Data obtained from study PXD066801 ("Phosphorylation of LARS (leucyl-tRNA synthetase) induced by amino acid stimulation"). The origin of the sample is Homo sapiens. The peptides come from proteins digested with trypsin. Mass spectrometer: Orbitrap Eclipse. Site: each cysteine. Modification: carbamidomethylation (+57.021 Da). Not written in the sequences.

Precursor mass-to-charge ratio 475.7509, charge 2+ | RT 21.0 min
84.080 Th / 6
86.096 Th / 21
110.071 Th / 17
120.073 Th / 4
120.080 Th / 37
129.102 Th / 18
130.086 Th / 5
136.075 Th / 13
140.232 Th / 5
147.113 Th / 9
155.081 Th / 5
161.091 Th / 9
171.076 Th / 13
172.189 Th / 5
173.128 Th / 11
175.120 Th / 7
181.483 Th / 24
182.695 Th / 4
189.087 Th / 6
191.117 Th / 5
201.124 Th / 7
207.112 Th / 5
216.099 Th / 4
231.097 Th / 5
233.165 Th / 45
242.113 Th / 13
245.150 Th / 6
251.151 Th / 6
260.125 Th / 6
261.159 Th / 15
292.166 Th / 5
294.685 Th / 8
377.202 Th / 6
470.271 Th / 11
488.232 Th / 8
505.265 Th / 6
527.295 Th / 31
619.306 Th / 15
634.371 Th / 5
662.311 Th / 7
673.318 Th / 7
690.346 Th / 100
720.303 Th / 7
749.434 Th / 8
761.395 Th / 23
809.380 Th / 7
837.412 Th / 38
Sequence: LFANQTEK
Posterior probability: 99%
Competing matches: none in contention
Monoisotopic mass: 949.4869 Da
Error: +0.4 ppm
Measured neutral mass: 949.487 Da
Ions assigned: y1 = 147.113; y3 = 377.202; y4 = 505.265; y5 = 619.306; y6 = 690.346; y7 = 837.412; b2 = 261.159; y1-H2O = 129.102; y1-NH3 = 130.086; y4-NH3 = 488.232; y6-NH3 = 673.318; a2 = 233.165; int TE = 231.097; imm(K-NH3) = 84.080; imm(L/I) = 86.096; imm(F) = 120.080